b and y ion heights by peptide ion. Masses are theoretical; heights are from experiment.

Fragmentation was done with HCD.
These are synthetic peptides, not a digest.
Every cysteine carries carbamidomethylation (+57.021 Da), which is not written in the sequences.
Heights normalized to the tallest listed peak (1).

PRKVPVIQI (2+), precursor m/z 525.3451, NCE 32
132.102/0.10 <y1>
254.161/0.07 <b2>
260.160/0.33 <y2>
289.692/0.08 <b5++>
339.227/0.40 <b6++>
373.245/0.10 <y3>
395.769/0.40 <b7++>
459.798/0.37 <b8++>
481.325/0.29 <b4>
569.366/0.07 <y5>
578.377/0.05 <b5>
677.446/0.72 <b6>
790.530/1.00 <b7>
918.588/0.14 <b8>

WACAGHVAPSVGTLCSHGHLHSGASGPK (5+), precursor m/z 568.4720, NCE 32
147.113/0.11 <y1>
230.132/0.18 <y5++>
244.166/0.14 <y2>
258.124/0.13 <b2>
301.187/0.09 <y3>
342.140/0.15 <b6++>
370.688/0.20 <y8++>
388.219/0.09 <y4>
391.674/0.06 <b7++>
424.546/0.04 <y13+++>
459.256/0.05 <y5>
477.890/0.15 <y14+++>
515.584/0.13 <y15+++>
516.278/0.13 <y6>
519.235/0.07 <b10++>
524.270/0.26 <y11++>
549.267/0.13 <y16+++>
592.800/0.20 <y12++>
597.280/0.10 <b12++>
601.297/0.14 <y18+++>
603.310/0.39 <y7>
630.308/0.17 <y19+++>
636.316/0.36 <y13++>
662.659/0.47 <y20+++>
683.272/0.12 <b6>
686.338/0.08 <y21+++>
716.331/1.00 <y14++>
719.360/0.05 <y22+++>
740.369/0.22 <y8>
772.873/0.43 <y15++>
782.340/0.06 <b7>
823.397/0.21 <y16++>
851.908/0.74 <y17++>
901.442/0.20 <y18++>
944.958/0.35 <y19++>
990.512/0.06 <y10>
993.484/0.09 <y20++>
1047.533/0.10 <y11>
1184.592/0.04 <y12>

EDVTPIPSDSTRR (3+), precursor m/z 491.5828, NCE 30
175.119/0.03 <y1>
245.077/0.12 <b2>
260.154/0.03 <y4++>
344.145/0.03 <b3>
409.709/0.66 <y7++>
445.193/0.02 <b4>
466.251/0.07 <y8++>
514.778/1.00 <y9++>
519.300/0.03 <y4>
565.302/0.27 <y10++>
614.836/0.10 <y11++>
672.349/0.03 <y12++>
818.411/0.07 <y7>

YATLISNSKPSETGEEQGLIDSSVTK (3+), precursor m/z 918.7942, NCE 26
147.113/0.04 <y1>
235.108/0.24 <b2>
248.160/0.14 <y2>
336.155/0.35 <b3>
347.229/0.04 <y3>
434.261/0.07 <y4>
449.239/0.26 <b4>
521.293/0.13 <y5>
562.324/0.15 <b5>
636.320/0.10 <y6>
649.356/0.03 <b6>
732.365/0.03 <y14++>
749.404/0.16 <y7>
789.886/0.04 <b15++>
850.430/0.03 <b8>
854.407/0.04 <b16++>
862.488/0.04 <y8>
888.929/0.18 <y17++>
919.509/0.27 <y9>
946.947/0.02 <b18++>
952.976/0.07 <y18++>
978.525/0.06 <b9>
996.492/0.12 <y19++>
1003.489/0.01 <b19++>
1047.568/0.24 <y10>
1053.513/0.15 <y20++>
1097.030/1.00 <y21++>
1153.572/0.58 <y22++>
1176.611/0.16 <y11>
1210.114/0.18 <y23++>
1260.637/0.24 <y24++>
1291.653/0.03 <b12>
1296.156/0.05 <y25++>
1305.653/0.04 <y12>
1362.675/0.10 <y13>
1392.701/0.02 <b13>
1449.722/0.01 <b14>
1463.722/0.05 <y14>
1578.765/0.03 <b15>
1707.807/0.02 <b16>
1776.850/0.15 <y17>

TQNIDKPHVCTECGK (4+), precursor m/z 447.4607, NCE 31
147.113/0.26 <y1>
204.134/0.29 <y2>
230.114/0.36 <b2>
312.163/0.03 <b8+++>
344.156/0.15 <b3>
363.160/0.05 <y9+++>
364.165/0.78 <y3>
377.647/0.06 <y6++>
405.858/0.03 <y10+++>
427.181/0.12 <y7++>
432.212/0.01 <b11+++>
457.241/0.05 <b4>
467.741/0.05 <b8++>
481.895/0.08 <y12+++>
493.208/0.21 <y4>
495.710/0.32 <y8++>
519.910/0.08 <y13+++>
544.237/1.00 <y9++>
562.596/0.03 <y14+++>
572.267/0.04 <b5>
594.255/0.42 <y5>
597.290/0.04 <b10++>
608.284/0.37 <y10++>
647.814/0.03 <b11++>
665.798/0.59 <y11++>
722.340/0.19 <y12++>
754.286/0.62 <y6>
779.361/0.08 <y13++>
853.354/0.32 <y7>
990.413/0.09 <y8>
1087.466/0.18 <y9>

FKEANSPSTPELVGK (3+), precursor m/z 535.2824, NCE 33
147.113/0.15 <y1>
204.134/0.33 <y2>
276.171/0.15 <b2>
295.650/0.02 <b5++>
303.203/0.26 <y3>
321.695/0.56 <y6++>
339.166/0.07 <b6++>
372.219/0.05 <y7++>
387.693/0.03 <b7++>
405.213/0.07 <b3>
416.287/0.23 <y4>
464.261/0.16 <y9++>
476.250/0.05 <b4>
530.259/0.06 <b10++>
545.329/0.14 <y5>
590.293/0.10 <b5>
642.382/1.00 <y6>
677.325/0.26 <b6>
743.430/0.19 <y7>
830.462/0.21 <y8>
861.410/0.04 <b8>
927.515/0.11 <y9>
962.458/0.02 <b9>

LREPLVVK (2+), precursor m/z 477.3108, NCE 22
147.113/0.92 <y1>
246.181/0.71 <y2>
270.192/0.05 <b2>
305.190/0.03 <b5++>
345.250/0.07 <y3>
354.724/0.18 <b6++>
399.235/0.13 <b3>
404.258/0.13 <b7++>
420.769/0.02 <y7++>
555.386/0.10 <y5>
609.372/0.21 <b5>
684.429/0.06 <y6>
708.440/1.00 <b6>
807.509/0.88 <b7>

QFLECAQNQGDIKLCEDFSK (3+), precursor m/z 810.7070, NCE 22
276.134/0.26 <b2>
381.213/0.06 <y3>
389.218/0.13 <b3>
513.750/0.10 <y8++>
518.261/0.13 <b4>
570.292/0.19 <y9++>
627.805/0.03 <y10++>
656.316/0.16 <y11++>
720.345/0.16 <y12++>
749.329/0.03 <b6>
777.367/0.42 <y13++>
785.313/0.06 <y6>
841.396/0.45 <y14++>
876.915/0.65 <y15++>
898.398/0.06 <y7>
956.930/1.00 <y16++>
1021.451/0.68 <y17++>
1077.993/0.61 <y18++>
1151.528/0.03 <y19++>

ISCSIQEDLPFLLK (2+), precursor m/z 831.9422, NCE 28
147.113/0.12 <y1>
201.123/0.10 <b2>
260.197/0.20 <y2>
361.154/0.13 <b3>
373.281/0.11 <y3>
448.186/0.19 <b4>
520.349/0.04 <y4>
551.811/0.03 <y9++>
561.270/0.09 <b5>
608.353/0.02 <y10++>
617.402/0.66 <y5>
689.329/0.06 <b6>
730.486/0.22 <y6>
731.884/0.23 <y12++>
775.400/0.08 <y13++>
818.371/0.04 <b7>
845.513/0.32 <y7>
933.398/0.09 <b8>
974.556/0.52 <y8>
1046.482/0.08 <b9>
1102.614/1.00 <y9>
1215.698/0.28 <y10>
1290.604/0.04 <b11>
1302.730/0.40 <y11>
1403.688/0.04 <b12>
1462.761/0.07 <y12>
1516.772/0.01 <b13>
1549.793/0.06 <y13>

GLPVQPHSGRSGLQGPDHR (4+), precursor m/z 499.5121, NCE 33
171.113/0.10 <b2>
175.119/0.14 <y1>
262.632/0.04 <y4++>
291.143/0.05 <y5++>
312.178/1.00 <y2>
468.568/0.11 <y13+++>
500.919/0.13 <y14+++>
524.258/0.05 <y4>
543.605/0.03 <y15+++>
558.799/0.03 <b11++>
576.628/0.03 <y16+++>
581.279/0.11 <y5>
590.302/0.04 <y11++>
608.979/0.10 <y17+++>
633.819/0.23 <y12++>
702.348/0.13 <y13++>
709.338/0.01 <y6>
750.874/0.77 <y14++>
814.904/0.13 <y15++>
864.438/0.04 <y16++>

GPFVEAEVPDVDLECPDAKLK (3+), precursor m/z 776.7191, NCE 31
147.113/0.07 <y1>
155.081/0.74 <b2>
260.197/0.10 <y2>
302.150/0.94 <b3>
336.208/0.02 <y6++>
388.292/0.09 <y3>
401.218/0.25 <b4>
416.223/0.07 <y7++>
459.329/0.21 <y4>
530.261/0.11 <b5>
537.287/0.04 <y9++>
594.800/0.02 <y10++>
601.298/0.08 <b6>
644.334/0.09 <y11++>
671.409/0.52 <y6>
730.341/0.17 <b7>
750.374/1.00 <y13++>
799.908/0.19 <y14++>
829.409/0.25 <b8>
831.439/0.41 <y7>
864.430/0.03 <y15++>
899.948/0.12 <y16++>
960.482/0.36 <y8>
964.469/0.12 <y17++>
1014.004/0.09 <y18++>
1073.566/0.25 <y9>
1188.593/0.25 <y10>
1255.584/0.03 <b12>
1287.661/0.09 <y11>
1402.688/0.06 <y12>
1499.741/0.42 <y13>

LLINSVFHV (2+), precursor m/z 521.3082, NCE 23
227.175/0.70 <b2>
255.145/0.06 <y2>
340.259/0.09 <b3>
402.214/0.08 <y3>
408.224/0.19 <y7++>
454.302/0.03 <b4>
462.769/0.03 <b8++>
464.766/0.05 <y8++>
501.282/0.05 <y4>
541.334/0.01 <b5>
588.314/0.16 <y5>
702.357/0.52 <y6>
815.441/1.00 <y7>
928.525/0.11 <y8>